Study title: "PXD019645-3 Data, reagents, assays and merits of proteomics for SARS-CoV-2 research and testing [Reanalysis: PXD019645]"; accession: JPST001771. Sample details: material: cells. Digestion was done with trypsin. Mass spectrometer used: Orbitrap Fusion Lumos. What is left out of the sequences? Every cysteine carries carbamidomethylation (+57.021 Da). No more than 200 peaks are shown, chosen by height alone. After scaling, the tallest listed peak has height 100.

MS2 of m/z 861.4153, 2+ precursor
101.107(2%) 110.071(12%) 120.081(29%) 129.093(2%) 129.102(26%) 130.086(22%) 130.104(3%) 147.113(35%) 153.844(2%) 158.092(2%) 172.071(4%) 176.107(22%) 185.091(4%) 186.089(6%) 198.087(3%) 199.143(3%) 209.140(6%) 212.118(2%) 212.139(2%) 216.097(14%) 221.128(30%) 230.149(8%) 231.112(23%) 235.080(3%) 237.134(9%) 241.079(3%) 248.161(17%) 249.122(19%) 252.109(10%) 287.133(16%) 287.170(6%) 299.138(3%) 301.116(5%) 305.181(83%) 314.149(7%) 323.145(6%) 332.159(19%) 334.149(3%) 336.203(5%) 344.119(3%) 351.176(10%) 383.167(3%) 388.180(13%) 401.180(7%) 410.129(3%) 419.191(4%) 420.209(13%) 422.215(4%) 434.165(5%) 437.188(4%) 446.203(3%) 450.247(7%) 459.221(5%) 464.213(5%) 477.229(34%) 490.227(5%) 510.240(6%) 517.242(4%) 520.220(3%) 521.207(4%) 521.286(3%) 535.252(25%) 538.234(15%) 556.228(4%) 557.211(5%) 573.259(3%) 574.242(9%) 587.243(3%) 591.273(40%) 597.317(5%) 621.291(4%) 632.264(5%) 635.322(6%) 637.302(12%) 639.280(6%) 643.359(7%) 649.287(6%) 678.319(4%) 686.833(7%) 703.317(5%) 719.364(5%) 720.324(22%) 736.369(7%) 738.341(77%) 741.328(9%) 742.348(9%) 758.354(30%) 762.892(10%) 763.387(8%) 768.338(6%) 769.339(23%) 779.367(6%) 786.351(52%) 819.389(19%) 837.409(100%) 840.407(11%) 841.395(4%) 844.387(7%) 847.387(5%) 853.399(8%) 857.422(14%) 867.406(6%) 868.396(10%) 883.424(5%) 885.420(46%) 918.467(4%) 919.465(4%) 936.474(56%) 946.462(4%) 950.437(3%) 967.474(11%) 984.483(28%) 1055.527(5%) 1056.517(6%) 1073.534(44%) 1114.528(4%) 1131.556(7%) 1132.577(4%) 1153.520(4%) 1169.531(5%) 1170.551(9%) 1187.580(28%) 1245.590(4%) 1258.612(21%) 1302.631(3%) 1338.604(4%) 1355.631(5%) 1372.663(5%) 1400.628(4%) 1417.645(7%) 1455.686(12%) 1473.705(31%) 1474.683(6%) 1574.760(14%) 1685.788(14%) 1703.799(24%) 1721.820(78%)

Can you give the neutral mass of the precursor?
1720.816 Da, i.e. (m/z − 1.00728) × 2.

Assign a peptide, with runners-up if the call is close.
1. FTTNANHVVFNGDGTK (99%)

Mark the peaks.
y8 = 837.41; y3 = 305.18; p = 1721.82; y7 = 738.34; y9 = 936.47; b7 = 786.35; b8 = 885.42; y10 = 1073.53; y6 = 591.27; y1 = 147.11; y5 = 477.23; y14 = 1473.71; a7 = 758.35; a2 = 221.13; imm. F = 120.08; b9 = 984.48; y11 = 1187.58; y1-H2O = 129.10; b5 = 535.25; b2-H2O = 231.11; y7-H2O = 720.32; y1-NH3 = 130.09; y12 = 1258.61; b3-H2O = 332.16; b2 = 249.12; y2 = 248.16; internal TNA = 287.13; a8 = 857.42; internal TN = 216.10; y15 = 1574.76; y4 = 420.21; internal TTNA = 388.18; imm. H = 110.07; y14-H2O = 1455.69; internal NH = 252.11; internal NHV = 351.18; b8-NH3 = 868.40; y11-NH3 = 1170.55; internal HV = 237.13; y6-NH3 = 574.24; y2-H2O = 230.15; y13++ = 686.83; internal NHVV = 450.25; b13 = 1417.65; internal TNAN = 401.18; b10 = 1131.56; internal NA = 186.09; y10-NH3 = 1056.52; y3-H2O = 287.17; b7-H2O = 768.34; internal HV-CO = 209.14; internal ANH = 323.15; b8-H2O = 867.41; b6 = 649.29; y5-H2O = 459.22; b6-NH3 = 632.26; y10-H2O = 1055.53; internal HVV = 336.20; internal FNGD = 434.17; b4 = 464.21; y13-NH3 = 1355.63; y13 = 1372.66; y9-H2O 13C = 919.47; internal NANH = 437.19; b13-NH3 = 1400.63; b5-H2O = 517.24; internal NG = 172.07; internal ANHV = 422.22; y9-H2O = 918.47; b10-NH3 = 1114.53; b11 = 1245.59; y13-NH3++ = 678.32; y12-NH3++ = 621.29; b12 = 1302.63; y1-H2O 13C = 130.10; b4-H2O = 446.20; y6-H2O = 573.26; internal NGDG = 344.12; internal TN-H2O = 198.09; internal VV = 199.14; internal NA-CO = 158.09; imm. K = 101.11

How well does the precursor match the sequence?
Theoretical m/z 861.4157; mass error -0.5 ppm.